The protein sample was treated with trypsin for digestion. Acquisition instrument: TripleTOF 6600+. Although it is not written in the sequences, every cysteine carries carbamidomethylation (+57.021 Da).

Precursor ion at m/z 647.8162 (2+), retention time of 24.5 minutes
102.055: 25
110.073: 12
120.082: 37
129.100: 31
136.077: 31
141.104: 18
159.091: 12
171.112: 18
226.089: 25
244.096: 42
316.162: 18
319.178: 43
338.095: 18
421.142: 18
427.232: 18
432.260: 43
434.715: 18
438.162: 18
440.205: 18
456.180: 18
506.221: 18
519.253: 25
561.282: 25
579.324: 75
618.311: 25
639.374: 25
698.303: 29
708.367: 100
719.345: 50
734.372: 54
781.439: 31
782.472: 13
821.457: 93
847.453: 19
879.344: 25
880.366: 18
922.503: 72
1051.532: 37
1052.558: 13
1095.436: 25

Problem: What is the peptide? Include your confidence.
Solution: ENETLEFLSGR
Confidence: 0.99
Other candidates: n/a

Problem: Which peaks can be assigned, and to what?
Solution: {"319.18": "y3", "432.26": "y4", "579.32": "y5", "708.37": "y6", "821.46": "y7", "922.50": "y8", "1051.53": "y9", "244.10": "b2", "456.18": "b4-H2O", "698.30": "b6-H2O", "102.06": "a1", "120.08": "immonium F"}

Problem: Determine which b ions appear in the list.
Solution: b2.